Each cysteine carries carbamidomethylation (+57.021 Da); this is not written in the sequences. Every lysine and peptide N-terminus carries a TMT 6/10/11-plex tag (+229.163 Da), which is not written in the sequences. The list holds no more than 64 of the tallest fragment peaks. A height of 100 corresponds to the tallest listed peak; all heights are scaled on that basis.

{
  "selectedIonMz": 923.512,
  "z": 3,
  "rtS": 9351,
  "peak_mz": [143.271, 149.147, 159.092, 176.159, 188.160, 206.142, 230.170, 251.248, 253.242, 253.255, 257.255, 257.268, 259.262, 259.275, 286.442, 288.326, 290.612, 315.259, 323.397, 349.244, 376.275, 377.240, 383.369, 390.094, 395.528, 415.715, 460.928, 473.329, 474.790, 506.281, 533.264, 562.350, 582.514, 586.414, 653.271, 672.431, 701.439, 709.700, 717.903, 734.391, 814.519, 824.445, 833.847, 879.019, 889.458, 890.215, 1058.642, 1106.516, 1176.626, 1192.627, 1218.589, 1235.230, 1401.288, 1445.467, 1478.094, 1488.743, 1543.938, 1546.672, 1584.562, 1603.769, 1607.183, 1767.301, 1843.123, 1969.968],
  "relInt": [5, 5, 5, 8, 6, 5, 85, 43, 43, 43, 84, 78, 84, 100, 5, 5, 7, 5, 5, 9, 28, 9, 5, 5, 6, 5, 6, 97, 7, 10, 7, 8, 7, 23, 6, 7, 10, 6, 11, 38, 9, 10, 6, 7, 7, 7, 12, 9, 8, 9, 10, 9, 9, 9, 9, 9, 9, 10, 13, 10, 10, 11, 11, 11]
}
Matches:
1) FELDKNQEM[Oxidation]TMLLDIPK	85%
2) FELDKNQEMTM[Oxidation]LLDIPK	15%
Positional isomers that this scan does not fully resolve.
Modifications: oxidation on M9
Molecular formula: C115[13C]12H209N24[15N]3O36S2
Monoisotopic mass: 2767.5109 Da
Matched intensity: 28%
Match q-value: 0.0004
From protein: Vitellogenin domain-containing protein (MGAL_10B068583, A0A8B6DJL7)
Annotated peaks, taking the likeliest candidate:
intact tag: 230.170
a1: 349.244
y1: 376.275
b1: 377.240
y2: 473.329
b2: 506.281
y3: 586.414
y4: 701.439
b4: 734.391
y5: 814.519
y7: 1058.642

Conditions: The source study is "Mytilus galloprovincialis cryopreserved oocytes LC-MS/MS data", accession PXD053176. This sample is of Mytilus galloprovincialis origin. The sample: material: oocytes; multiplexed conditions: seawater control, DMSO 1.5 M, ethylene glycol 1.5 M, each cryoprotectant with flash freezing or monitored slow freezing; fraction: 6. The digest was prepared with trypsin. Acquisition was done on LTQ Orbitrap Elite.